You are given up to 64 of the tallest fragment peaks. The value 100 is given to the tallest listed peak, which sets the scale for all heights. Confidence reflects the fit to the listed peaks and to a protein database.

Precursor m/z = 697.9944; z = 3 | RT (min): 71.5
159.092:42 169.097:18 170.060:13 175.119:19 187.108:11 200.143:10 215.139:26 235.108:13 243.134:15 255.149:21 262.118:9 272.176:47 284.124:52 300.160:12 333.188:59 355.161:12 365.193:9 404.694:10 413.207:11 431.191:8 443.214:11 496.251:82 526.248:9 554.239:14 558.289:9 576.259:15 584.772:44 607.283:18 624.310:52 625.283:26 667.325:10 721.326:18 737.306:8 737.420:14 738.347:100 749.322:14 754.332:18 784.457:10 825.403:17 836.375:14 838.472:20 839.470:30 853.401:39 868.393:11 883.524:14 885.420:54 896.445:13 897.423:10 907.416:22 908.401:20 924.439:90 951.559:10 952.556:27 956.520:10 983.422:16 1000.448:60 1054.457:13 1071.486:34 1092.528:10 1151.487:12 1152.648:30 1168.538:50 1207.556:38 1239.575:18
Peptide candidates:
#1 WLMEHGVAPADFNQYGTR [99%]
Precursor mass error: -0.9 ppm; Bonds covered: 11 of 17; From protein: Aconitate hydratase (acnA, A0ABX6EJ83); Peptide ends: one end was not made by the enzyme
Assignments:
- 175.119: y1
- 333.188: y3
- 496.251: y4
- 624.310: y5
- 738.347: y6
- 885.420: y7
- 443.214: y7^2+
- 1000.448: y8
- 1071.486: y9
- 1168.538: y10
- 584.772: y10^2+
- 1239.575: y11
- 754.332: b6
- 853.401: b7
- 924.439: b8
- 1092.528: b10
- 1207.556: b11
- 607.283: y5-NH3
- 721.326: y6-NH3
- 868.393: y7-NH3
- 983.422: y8-NH3
- 1054.457: y9-NH3
- 576.259: y10-NH3^2+
- 272.176: a2
- 825.403: a7
- 896.445: a8
- 169.097: int(AP)
- 262.118: int(FN)
- 284.124: int(PAD)
- 355.161: int(APAD)
- 365.193: int(HGVA)
- 431.191: int(PADF)
- 159.092: imm. W

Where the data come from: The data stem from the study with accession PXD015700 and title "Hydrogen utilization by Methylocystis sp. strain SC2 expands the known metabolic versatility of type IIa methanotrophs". Sample source (organism): Methylocystis hydrogenophila. Sample conditions: strain: SC2; material: cells. Proteins were proteolysed with trypsin. Source instrument: Q Exactive.